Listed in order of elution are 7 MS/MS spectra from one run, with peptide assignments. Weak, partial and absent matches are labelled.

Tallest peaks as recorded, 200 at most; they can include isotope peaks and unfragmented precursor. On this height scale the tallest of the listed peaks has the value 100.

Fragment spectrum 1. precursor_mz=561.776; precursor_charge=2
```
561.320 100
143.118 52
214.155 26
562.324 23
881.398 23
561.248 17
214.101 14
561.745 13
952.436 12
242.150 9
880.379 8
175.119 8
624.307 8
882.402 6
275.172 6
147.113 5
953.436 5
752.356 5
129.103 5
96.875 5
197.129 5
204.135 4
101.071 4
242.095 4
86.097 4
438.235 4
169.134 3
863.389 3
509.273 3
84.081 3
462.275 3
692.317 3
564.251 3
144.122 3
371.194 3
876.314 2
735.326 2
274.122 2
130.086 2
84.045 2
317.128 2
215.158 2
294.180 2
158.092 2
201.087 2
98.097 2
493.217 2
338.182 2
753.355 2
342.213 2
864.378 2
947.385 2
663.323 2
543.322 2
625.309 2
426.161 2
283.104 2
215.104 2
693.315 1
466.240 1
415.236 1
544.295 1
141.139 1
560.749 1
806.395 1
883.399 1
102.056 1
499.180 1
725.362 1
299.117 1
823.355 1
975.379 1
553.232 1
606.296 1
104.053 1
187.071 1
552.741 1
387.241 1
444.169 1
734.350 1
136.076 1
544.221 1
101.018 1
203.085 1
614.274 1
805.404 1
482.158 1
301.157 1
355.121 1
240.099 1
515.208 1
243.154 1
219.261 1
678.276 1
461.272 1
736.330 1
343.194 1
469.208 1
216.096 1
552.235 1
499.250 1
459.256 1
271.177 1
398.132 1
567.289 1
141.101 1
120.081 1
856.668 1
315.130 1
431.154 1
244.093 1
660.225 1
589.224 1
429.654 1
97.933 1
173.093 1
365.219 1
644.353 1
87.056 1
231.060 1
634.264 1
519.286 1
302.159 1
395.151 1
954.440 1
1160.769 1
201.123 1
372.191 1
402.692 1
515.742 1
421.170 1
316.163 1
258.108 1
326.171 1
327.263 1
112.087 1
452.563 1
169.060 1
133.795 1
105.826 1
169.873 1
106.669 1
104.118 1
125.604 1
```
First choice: [Carbamidomethyl]-LAEQDAYAGK [80%]
Interpreted peaks: 143.12 (a1); 214.16 (a2); 881.40 (y8); 952.44 (y9); 242.15 (b2); 624.31 (y6); 882.40 (y8 isotope); 275.17 (y3); 147.11 (y1); 953.44 (y9 isotope); 752.36 (y7); 129.10 (y1-H2O); 204.14 (y2); 101.07 (imm. Q); 86.10 (imm. L/I); 438.24 (y4); 863.39 (y8-H2O); 509.27 (y5); 84.08 (imm. K-NH3); 144.12 (a1 isotope); 371.19 (b3); 735.33 (y7-NH3); 130.09 (y1-NH3); 84.05 (imm. E-H2O); 215.16 (a2 isotope); 201.09 (AE internal); 753.36 (y7 isotope); 864.38 (y8-NH3); 625.31 (y6 isotope); 883.40 (y8 2nd isotope); 102.06 (imm. E); 606.30 (y6-H2O); 187.07 (DA internal); 444.17 (AEQD internal); 734.35 (y7-H2O); 136.08 (imm. Y); 614.27 (b5); 240.10 (EQ-H2O internal); 243.15 (b2 isotope); 736.33 (y7-NH3 isotope); 343.19 (a3); 216.10 (QD-CO internal); 499.25 (b4); 315.13 (QDA internal); 244.09 (QD internal); 173.09 (AE-CO internal); 954.44 (y9 2nd isotope); 421.17 (DAYA internal); 258.11 (EQ internal)

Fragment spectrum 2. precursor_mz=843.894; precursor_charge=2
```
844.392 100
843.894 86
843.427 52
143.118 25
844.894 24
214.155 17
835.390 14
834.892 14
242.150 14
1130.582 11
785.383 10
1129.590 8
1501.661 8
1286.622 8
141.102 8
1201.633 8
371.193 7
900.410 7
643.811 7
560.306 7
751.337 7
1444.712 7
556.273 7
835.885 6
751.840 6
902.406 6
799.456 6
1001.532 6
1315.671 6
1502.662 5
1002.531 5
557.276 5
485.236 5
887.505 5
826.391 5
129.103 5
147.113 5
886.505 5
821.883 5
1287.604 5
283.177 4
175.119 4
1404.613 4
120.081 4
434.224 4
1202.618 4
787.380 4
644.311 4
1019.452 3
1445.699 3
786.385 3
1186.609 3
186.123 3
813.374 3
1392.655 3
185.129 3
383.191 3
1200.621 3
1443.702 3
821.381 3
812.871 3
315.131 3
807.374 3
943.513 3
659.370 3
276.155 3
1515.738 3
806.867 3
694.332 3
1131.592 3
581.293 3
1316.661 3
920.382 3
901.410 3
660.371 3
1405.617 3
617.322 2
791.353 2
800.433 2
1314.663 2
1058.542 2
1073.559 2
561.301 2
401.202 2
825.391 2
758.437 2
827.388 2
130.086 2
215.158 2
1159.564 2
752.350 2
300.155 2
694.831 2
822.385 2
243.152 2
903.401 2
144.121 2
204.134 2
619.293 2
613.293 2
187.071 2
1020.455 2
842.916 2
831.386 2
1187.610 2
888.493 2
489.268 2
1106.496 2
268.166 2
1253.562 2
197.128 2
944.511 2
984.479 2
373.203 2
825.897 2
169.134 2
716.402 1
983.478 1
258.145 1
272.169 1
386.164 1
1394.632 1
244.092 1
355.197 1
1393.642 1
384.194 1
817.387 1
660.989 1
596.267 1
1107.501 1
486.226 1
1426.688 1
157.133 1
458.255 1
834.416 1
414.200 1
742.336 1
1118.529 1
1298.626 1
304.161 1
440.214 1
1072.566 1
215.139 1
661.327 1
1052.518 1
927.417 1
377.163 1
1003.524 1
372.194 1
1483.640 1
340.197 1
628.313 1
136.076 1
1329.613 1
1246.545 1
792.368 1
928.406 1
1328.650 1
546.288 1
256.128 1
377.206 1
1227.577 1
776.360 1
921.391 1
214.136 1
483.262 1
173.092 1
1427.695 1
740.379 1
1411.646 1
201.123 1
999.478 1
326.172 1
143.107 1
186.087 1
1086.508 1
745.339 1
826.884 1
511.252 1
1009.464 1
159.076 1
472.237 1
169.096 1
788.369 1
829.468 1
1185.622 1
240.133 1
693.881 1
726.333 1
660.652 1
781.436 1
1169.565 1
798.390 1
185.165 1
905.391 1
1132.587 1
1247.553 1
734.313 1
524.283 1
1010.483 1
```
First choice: no peptide assigned

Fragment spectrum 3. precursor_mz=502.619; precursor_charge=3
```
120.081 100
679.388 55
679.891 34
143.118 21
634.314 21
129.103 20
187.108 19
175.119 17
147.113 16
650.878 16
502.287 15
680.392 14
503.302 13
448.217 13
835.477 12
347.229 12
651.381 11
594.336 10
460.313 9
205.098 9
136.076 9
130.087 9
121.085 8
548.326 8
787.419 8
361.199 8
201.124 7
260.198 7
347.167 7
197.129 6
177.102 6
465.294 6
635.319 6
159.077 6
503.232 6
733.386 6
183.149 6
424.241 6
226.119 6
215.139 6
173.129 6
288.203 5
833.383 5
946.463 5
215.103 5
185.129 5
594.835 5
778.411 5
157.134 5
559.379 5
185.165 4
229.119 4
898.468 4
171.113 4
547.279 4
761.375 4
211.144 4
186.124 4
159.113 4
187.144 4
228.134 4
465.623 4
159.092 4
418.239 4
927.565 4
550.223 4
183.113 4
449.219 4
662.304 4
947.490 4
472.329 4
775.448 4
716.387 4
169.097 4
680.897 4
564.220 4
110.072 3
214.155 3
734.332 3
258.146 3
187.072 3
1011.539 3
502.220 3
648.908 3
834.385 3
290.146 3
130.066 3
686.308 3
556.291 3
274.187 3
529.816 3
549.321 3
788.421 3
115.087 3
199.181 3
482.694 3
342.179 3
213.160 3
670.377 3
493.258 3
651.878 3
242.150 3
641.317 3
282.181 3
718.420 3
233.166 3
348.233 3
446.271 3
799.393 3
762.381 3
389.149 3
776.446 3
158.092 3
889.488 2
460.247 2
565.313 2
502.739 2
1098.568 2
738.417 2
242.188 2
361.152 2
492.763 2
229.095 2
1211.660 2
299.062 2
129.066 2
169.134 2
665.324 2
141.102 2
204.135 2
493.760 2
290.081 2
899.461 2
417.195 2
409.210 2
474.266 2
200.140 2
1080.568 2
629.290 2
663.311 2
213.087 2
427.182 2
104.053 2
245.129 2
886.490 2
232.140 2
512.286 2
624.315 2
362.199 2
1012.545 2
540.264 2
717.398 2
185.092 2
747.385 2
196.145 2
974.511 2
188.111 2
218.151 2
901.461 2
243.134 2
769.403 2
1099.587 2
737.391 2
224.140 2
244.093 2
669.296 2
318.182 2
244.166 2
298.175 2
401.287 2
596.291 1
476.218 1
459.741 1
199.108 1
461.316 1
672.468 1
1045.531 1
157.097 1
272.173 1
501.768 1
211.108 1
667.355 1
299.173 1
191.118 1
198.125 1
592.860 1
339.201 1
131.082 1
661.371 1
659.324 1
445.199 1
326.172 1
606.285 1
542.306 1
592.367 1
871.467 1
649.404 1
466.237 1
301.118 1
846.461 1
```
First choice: FGLERDDLVISLK via the M+1 peak [99%]
Modifications: none
Formula: C68H113N17O21
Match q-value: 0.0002
Order not fixed by the main ion series: R5-D7
Interpreted peaks: 120.08 (imm. F); 679.39 (y12 2+); 679.89 (y12 2+ isotope); 129.10 (y1-H2O); 147.11 (y1); 650.88 (y11 2+); 502.29 (p 3+); 680.39 (y12 2+ 2nd isotope); 347.23 (y3); 651.38 (y11 2+ isotope); 594.34 (y10 2+); 460.31 (y4); 205.10 (b2); 130.09 (y1-NH3); 121.09 (imm. F isotope); 260.20 (y2); 177.10 (a2); 833.38 (b7); 946.46 (b8); 594.84 (y10 2+ isotope); 559.38 (y5); 680.90 (y12 2+ 3rd isotope); 834.39 (b7 isotope); 529.82 (y9 2+); 670.38 (y12-H2O 2+); 651.88 (y11 2+ 2nd isotope); 348.23 (y3 isotope); 242.19 (y2-H2O); 417.20 (b7 2+); 318.18 (b3); 461.32 (y4 isotope); 672.47 (y6); 1045.53 (b9)

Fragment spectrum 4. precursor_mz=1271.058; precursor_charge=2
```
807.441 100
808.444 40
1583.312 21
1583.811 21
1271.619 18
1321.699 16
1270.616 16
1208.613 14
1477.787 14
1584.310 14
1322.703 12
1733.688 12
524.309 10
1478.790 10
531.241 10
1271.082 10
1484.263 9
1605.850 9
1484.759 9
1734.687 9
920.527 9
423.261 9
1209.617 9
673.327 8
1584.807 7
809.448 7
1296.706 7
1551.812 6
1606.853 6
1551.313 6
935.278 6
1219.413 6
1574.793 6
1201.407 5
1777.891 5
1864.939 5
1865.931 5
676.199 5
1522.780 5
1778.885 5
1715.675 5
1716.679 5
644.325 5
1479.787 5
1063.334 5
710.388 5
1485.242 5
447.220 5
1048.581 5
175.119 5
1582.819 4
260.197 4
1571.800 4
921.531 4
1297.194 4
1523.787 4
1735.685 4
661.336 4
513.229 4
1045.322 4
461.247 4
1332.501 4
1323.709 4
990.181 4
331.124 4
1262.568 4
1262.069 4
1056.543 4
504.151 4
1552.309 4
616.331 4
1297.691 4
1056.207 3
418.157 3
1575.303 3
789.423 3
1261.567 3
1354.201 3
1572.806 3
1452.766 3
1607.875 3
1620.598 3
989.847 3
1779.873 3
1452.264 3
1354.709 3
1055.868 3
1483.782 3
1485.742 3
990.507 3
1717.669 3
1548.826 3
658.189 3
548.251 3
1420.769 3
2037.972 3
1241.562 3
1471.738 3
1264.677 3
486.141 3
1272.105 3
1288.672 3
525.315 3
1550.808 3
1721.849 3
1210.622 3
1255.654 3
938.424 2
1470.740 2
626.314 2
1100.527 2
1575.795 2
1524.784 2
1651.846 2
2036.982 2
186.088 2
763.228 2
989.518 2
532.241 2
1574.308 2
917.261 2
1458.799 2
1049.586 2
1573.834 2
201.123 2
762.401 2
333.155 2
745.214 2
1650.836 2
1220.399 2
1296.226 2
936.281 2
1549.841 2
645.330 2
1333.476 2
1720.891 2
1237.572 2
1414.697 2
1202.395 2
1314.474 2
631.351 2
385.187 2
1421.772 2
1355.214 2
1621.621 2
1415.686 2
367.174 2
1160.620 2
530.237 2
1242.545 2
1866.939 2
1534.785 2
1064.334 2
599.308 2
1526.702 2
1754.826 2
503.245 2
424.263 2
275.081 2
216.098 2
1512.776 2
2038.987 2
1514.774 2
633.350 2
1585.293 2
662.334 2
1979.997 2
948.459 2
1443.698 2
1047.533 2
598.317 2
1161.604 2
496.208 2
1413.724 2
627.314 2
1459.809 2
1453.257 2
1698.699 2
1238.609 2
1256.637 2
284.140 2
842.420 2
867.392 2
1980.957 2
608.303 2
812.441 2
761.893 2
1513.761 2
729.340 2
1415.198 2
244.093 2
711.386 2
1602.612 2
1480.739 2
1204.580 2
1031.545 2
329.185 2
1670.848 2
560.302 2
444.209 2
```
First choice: GGC[Carbamidomethyl]GGDGDSGDGAGVLC[Carbamidomethyl]QIPWTYLK via the M+1 peak [90%]
Modifications: carbamidomethylation on C3 and carbamidomethylation on C17
Formula: C107H162N30O38S2
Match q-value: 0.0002
Order not fixed by the main ion series: G1-C3, G4-D6, G7-D8, L24-K25
Interpreted peaks: 807.44 (y6); 808.44 (y6 isotope); 1321.70 (y10); 1208.61 (y9); 1477.79 (y12); 1322.70 (y10 isotope); 1733.69 (b19); 524.31 (y4); 1478.79 (y12 isotope); 1605.85 (y14); 1734.69 (b19 isotope); 920.53 (y7); 423.26 (y3); 1209.62 (y9 isotope); 809.45 (y6 2nd isotope); 1606.85 (y14 isotope); 935.28 (b11); 1201.41 (b15-H2O); 1777.89 (y16); 1864.94 (y17); 1865.93 (y17 isotope); 676.20 (b8); 1778.89 (y16 isotope); 1715.68 (b19-H2O); 1716.68 (b19-H2O isotope); 1479.79 (y12 2nd isotope); 1063.33 (b13); 710.39 (y5); 1048.58 (y8); 260.20 (y2); 921.53 (y7 isotope); 1735.69 (b19 2nd isotope); 661.34 (PWTYL internal); 1045.32 (b13-H2O); 1332.50 (b16); 1323.71 (y10 2nd isotope); 1262.57 (p-H2O 2+ 2nd isotope); 1262.07 (p-H2O 2+ isotope); 504.15 (b6); 789.42 (y6-H2O); 1261.57 (p-H2O 2+); 1620.60 (b18); 1717.67 (b19-H2O 2nd isotope); 1548.83 (y13); 658.19 (b8-H2O); 548.25 (PWTY internal); 1420.77 (y11); 2037.97 (y19 isotope); 486.14 (b6-H2O); 525.32 (y4 isotope); 1210.62 (y9 2nd isotope); 2036.98 (y19); 186.09 (GAG internal); 763.23 (b9); 917.26 (b11-H2O); 1049.59 (y8 isotope); 745.21 (b9-H2O); 936.28 (b11 isotope); 1549.84 (y13 isotope); 1720.89 (y15); 385.19 (PWT internal); 1421.77 (y11 isotope); 367.17 (PWT-H2O internal); 1866.94 (y17 2nd isotope); 1064.33 (b13 isotope); 424.26 (y3 isotope); 275.08 (b3); 2038.99 (y19 2nd isotope); 662.33 (PWTYL internal isotope); 284.14 (PW internal); 244.09 (DGA internal); 711.39 (y5 isotope); 1031.55 (y8-NH3)

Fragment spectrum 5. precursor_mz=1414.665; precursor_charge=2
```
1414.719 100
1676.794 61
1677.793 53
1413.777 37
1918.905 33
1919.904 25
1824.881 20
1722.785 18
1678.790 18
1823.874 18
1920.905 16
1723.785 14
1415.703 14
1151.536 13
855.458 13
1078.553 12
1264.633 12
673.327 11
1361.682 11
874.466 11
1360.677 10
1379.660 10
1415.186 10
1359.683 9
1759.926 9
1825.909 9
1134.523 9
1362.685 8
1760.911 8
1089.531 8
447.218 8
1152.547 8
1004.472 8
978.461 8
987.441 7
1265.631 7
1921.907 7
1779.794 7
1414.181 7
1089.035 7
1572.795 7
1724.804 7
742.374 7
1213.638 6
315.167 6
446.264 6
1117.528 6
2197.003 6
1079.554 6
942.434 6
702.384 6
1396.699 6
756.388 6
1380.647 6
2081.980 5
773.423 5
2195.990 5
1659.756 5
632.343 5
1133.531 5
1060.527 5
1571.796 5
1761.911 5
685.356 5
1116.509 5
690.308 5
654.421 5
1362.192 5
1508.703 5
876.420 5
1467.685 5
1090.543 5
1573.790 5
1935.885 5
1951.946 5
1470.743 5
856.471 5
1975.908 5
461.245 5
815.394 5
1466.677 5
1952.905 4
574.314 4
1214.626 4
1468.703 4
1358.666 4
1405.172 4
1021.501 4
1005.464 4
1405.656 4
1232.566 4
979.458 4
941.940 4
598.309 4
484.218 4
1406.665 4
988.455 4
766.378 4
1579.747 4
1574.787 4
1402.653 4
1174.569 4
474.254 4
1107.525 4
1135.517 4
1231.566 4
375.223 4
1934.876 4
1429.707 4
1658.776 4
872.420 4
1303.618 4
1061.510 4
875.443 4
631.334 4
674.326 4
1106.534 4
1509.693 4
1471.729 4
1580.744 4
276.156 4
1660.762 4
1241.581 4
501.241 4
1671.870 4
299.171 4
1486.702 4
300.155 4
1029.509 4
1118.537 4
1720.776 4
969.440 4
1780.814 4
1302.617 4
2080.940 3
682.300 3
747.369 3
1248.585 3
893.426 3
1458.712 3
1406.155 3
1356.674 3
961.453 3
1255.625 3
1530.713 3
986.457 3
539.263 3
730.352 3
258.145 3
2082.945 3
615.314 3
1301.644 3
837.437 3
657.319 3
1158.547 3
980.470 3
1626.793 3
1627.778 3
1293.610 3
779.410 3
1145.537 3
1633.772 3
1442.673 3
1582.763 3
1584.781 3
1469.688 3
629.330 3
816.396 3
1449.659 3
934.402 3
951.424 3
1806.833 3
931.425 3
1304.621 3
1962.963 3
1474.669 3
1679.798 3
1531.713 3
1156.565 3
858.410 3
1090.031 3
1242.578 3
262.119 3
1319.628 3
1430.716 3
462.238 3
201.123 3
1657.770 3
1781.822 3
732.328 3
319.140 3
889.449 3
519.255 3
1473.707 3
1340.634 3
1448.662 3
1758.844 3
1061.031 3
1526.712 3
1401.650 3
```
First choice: SLNFGLDEQFPAEDWGFTAQQAVEK via the M+1 peak [99%]
Modifications: none
Formula: C128H183N31O42
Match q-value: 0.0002
Order not fixed by the main ion series: S1-L2, G16-F17, E24-K25
Interpreted peaks: 1676.79 (y15); 1677.79 (y15 isotope); 1824.88 (y16 isotope); 1678.79 (y15 2nd isotope); 1823.87 (y16); 1151.54 (b10); 1078.55 (y10); 1264.63 (y11); 874.47 (y8); 1379.66 (y12); 1134.52 (b10-NH3); 1152.55 (b10 isotope); 1004.47 (b9); 987.44 (b9-NH3); 1265.63 (y11 isotope); 315.17 (b3); 446.26 (y4); 2197.00 (y19 isotope); 1079.55 (y10 isotope); 702.38 (y6); 756.39 (y7-NH3); 773.42 (y7); 2195.99 (y19); 1659.76 (y15-NH3); 632.34 (b6); 1133.53 (b10-H2O); 1060.53 (y10-H2O); 685.36 (y6-NH3); 1508.70 (y13); 876.42 (b8); 1935.89 (y17-NH3 isotope); 1951.95 (y17); 574.31 (y5); 1405.17 (p-H2O 2+); 1405.66 (p-NH3 2+); 1232.57 (b11-NH3 isotope); 1406.67 (p-NH3 2+ 2nd isotope); 1579.75 (y14); 1135.52 (b10-NH3 isotope); 1231.57 (b11-NH3); 375.22 (y3); 1934.88 (y17-NH3); 1658.78 (y15-H2O); 1303.62 (b12-NH3 isotope); 1061.51 (y10-NH3); 1580.74 (y14 isotope); 276.16 (y2); 1660.76 (y15-NH3 isotope); 501.24 (b5-H2O); 299.17 (QAV internal); 300.16 (AVE internal); 1302.62 (b12-NH3); 2080.94 (y18); 747.37 (b7); 1248.59 (b11); 1406.16 (p-NH3 2+ isotope); 986.46 (b9-H2O); 730.35 (b7-NH3); 258.15 (y2-H2O); 615.31 (b6-NH3); 1449.66 (b13 isotope); 1304.62 (b12-NH3 2nd isotope); 1679.80 (y15 3rd isotope); 858.41 (b8-H2O); 262.12 (NF internal); 1319.63 (b12); 462.24 (b4); 201.12 (b2); 319.14 (NFG internal); 519.26 (b5); 1448.66 (b13)

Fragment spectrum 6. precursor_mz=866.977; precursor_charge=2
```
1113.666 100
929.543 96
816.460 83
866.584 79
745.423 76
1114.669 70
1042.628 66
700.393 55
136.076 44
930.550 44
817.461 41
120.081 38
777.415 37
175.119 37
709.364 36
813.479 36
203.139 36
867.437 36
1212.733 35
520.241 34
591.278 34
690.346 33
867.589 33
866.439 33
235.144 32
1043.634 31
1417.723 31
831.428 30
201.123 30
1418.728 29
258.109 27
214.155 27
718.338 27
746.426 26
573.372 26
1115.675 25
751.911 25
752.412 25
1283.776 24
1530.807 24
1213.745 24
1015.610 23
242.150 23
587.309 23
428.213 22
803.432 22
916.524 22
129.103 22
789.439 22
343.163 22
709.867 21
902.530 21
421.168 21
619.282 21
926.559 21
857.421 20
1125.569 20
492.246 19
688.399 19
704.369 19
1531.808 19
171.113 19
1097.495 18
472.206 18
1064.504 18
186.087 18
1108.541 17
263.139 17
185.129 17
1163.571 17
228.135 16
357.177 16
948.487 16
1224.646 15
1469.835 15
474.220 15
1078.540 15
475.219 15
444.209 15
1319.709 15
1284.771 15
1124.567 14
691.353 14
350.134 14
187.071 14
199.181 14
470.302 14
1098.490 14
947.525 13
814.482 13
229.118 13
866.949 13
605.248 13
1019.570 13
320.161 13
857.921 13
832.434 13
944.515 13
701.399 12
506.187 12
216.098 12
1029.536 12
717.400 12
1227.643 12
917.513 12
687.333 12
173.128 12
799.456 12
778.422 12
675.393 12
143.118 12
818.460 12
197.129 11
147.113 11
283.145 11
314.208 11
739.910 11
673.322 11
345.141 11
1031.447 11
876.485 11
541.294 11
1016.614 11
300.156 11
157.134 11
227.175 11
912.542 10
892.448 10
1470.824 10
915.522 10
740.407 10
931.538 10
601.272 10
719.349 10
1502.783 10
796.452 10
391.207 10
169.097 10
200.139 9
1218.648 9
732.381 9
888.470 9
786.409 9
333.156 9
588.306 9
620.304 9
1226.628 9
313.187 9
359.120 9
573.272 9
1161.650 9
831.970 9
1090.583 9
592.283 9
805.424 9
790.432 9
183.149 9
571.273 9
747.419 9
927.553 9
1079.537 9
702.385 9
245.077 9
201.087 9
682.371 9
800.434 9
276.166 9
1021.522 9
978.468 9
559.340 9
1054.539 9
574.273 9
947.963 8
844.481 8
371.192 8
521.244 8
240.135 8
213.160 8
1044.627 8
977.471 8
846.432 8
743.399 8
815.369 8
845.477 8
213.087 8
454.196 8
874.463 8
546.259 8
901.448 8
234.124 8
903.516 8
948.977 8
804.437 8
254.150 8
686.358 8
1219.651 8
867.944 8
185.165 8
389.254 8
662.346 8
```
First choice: LGGDEFVLLTEKDILA [99%]
Modifications: none
Formula: C79H129N17O26
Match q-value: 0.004
Peptide ends: one end was not made by the enzyme
Order not fixed by the main ion series: L1-G2, K12-D13, L15-A16
Interpreted peaks: 120.08 (imm. F); 709.36 (b13 2+); 203.14 (y2); 591.28 (a6); 690.35 (a7); 1417.72 (b13); 831.43 (b8); 1418.73 (b13 isotope); 718.34 (b7); 1530.81 (b14); 1015.61 (y9); 803.43 (a8); 916.52 (a9); 789.44 (y7); 343.16 (b4); 709.87 (b13 2+ isotope); 902.53 (y8); 619.28 (b6); 688.40 (y6); 1531.81 (b14 isotope); 171.11 (b2); 472.21 (b5); 185.13 (y2-H2O); 228.14 (b3); 444.21 (a5); 691.35 (a7 isotope); 832.43 (b8 isotope); 944.52 (b9); 143.12 (a2); 1016.61 (y9 isotope); 601.27 (b6-H2O); 200.14 (a3); 592.28 (a6 isotope); 559.34 (y5); 454.20 (b5-H2O); 804.44 (a8 isotope)

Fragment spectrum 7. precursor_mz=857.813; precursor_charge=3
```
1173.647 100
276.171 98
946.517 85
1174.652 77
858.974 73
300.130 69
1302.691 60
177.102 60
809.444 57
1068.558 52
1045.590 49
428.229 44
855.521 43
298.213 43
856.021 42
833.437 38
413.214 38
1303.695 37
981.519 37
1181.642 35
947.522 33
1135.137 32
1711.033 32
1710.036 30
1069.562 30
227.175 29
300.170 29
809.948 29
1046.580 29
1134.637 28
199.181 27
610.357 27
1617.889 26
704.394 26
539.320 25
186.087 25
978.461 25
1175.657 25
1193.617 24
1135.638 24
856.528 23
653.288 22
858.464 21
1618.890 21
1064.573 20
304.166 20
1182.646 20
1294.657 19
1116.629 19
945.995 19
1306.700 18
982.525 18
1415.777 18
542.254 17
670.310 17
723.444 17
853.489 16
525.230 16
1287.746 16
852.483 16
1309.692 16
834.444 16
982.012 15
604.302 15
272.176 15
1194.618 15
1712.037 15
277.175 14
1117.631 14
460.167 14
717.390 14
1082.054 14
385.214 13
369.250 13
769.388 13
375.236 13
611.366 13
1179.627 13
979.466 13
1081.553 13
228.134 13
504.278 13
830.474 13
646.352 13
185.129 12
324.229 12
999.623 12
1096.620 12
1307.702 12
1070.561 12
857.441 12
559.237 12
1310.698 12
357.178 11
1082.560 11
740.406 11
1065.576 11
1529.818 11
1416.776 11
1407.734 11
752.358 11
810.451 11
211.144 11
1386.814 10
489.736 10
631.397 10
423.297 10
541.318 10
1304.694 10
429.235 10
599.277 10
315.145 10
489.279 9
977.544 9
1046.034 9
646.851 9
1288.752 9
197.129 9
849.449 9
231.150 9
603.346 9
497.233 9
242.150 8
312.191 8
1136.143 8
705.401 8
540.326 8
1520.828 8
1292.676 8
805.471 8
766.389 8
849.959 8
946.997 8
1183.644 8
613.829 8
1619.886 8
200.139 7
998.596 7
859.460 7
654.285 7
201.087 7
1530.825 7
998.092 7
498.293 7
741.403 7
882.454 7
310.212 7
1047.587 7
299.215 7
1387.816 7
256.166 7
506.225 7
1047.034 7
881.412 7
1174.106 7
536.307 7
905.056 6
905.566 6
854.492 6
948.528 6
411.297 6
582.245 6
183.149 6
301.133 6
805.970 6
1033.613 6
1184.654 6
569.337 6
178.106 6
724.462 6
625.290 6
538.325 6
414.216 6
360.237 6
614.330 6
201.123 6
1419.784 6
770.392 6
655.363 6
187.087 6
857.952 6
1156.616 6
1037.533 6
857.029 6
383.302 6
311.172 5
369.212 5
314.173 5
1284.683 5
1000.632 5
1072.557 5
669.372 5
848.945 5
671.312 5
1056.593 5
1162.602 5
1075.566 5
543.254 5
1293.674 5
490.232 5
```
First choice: [Carbamidomethyl]-FVSDADAVPLLVLGTEQKPFLVR [35%]
Interpreted peaks: 276.17 (a2); 177.10 (a1); 855.52 (y15 2+); 856.02 (y15 2+ isotope); 1135.14 (y21 2+ isotope); 1711.03 (y15 isotope); 1710.04 (y15); 1134.64 (y21 2+); 1135.64 (y21 2+ 2nd isotope); 856.53 (y15 2+ 2nd isotope); 304.17 (b2); 1287.75 (y11); 1712.04 (y15 2nd isotope); 277.18 (a2 isotope); 1386.81 (y12); 631.40 (y5); 1288.75 (y11 isotope); 1136.14 (y21 2+ 3rd isotope); 998.60 (y18 2+ isotope); 998.09 (y18 2+); 1387.82 (y12 isotope); 506.23 (b4); 905.06 (y16 2+); 1033.61 (y19 2+); 178.11 (a1 isotope); 857.03 (y15 2+ 3rd isotope); 1284.68 (b12)

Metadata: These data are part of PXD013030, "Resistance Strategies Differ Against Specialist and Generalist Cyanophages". The proteins had been digested by trypsin. The instrument was Q Exactive, and the fragmentation method was HCD.